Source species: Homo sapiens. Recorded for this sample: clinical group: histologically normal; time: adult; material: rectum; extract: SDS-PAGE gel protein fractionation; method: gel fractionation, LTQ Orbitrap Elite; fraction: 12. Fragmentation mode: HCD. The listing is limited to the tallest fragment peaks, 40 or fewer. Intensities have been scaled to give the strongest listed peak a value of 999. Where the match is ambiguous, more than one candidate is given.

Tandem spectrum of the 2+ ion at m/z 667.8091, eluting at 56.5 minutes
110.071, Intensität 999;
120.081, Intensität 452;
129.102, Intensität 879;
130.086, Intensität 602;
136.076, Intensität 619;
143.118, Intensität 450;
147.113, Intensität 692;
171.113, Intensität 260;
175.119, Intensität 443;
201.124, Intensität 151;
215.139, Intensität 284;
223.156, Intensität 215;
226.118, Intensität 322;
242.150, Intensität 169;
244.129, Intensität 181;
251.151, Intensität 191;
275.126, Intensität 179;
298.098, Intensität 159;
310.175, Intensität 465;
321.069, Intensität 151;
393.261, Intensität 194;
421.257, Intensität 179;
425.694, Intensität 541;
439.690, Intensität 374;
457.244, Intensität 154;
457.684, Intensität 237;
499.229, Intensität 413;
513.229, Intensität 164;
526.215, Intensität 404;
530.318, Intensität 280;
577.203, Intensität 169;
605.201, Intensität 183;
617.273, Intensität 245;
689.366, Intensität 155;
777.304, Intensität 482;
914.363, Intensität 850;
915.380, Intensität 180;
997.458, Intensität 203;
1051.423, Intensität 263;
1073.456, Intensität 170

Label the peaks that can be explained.
147.11 -> y1 +K; 310.18 -> y2 +Y; 457.24 -> y3 +F; 617.27 -> y4 +C[Carbamidomethyl]; 777.30 -> y5 +C[Carbamidomethyl]; 914.36 -> y6 +H; 457.68 -> y6^2; 1051.42 -> y7 +H; 526.22 -> y7^2; 171.11 -> b2 +GL; 421.26 -> b4 +LH; 439.69 -> b7^2 +HC[Carbamidomethyl]C[Carbamidomethyl]; 513.23 -> b8^2 +F; 129.10 -> y1-H2O; 130.09 -> y1-NH3; 143.12 -> a2; 393.26 -> a4; 223.16 -> internal LH-CO; 251.15 -> internal LH; 275.13 -> internal HH; 298.10 -> internal HC[Carbamidomethyl]; 321.07 -> internal C[Carbamidomethyl]C[Carbamidomethyl]; 110.07 -> imm(H); 120.08 -> imm(F); 136.08 -> imm(Y)

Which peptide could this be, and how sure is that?
GLLHHC[Carbamidomethyl]C[Carbamidomethyl]FYK (very strong, 99%)

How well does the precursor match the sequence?
The expected m/z is 667.8103, making the error -1.7 ppm.

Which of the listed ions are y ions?
y1, y2, y3, y4, y5, y6 and y7.